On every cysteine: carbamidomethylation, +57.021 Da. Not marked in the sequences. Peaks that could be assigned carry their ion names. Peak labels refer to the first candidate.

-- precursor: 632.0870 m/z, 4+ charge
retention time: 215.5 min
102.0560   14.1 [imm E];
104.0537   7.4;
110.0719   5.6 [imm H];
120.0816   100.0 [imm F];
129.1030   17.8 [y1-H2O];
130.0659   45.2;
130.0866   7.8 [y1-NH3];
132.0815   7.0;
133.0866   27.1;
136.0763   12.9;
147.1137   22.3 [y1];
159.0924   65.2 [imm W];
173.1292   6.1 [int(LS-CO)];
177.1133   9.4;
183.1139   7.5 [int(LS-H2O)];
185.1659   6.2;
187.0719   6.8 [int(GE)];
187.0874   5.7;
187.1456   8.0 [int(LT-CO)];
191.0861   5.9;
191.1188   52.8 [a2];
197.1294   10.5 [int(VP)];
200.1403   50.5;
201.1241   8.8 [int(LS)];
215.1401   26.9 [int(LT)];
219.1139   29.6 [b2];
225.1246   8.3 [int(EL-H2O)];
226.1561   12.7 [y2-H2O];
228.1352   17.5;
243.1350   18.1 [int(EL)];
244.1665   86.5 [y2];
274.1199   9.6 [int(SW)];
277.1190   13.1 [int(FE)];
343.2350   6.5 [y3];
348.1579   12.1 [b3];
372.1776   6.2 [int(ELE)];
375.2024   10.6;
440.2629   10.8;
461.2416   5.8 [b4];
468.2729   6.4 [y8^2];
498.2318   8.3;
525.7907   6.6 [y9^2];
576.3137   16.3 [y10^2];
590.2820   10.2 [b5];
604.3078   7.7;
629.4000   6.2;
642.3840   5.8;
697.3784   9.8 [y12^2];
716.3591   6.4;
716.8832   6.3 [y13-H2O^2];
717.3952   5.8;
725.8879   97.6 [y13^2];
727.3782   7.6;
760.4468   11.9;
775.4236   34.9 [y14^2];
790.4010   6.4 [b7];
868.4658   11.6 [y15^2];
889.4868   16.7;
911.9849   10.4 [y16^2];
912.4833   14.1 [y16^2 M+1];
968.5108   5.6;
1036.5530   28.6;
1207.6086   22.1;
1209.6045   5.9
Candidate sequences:
1) AFELELSWVGELTN(deam)GRHEIVPK 99%
PTMs: deamidation on N14; Monoisotopic mass: 2524.2962 Da; Mass error: +9.0 ppm; Cleavages seen: 15 of 21; From protein: Proteasome subunit alpha type-3 (PSMA3, P25788); Observed mass: 2524.319 Da

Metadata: The sample comes from Homo sapiens. Experimental condition: material: cell line; clinical group: cervical cancer; strain: ME180C13. The digesting enzyme was trypsin. Tandem mass spectra were obtained by HCD.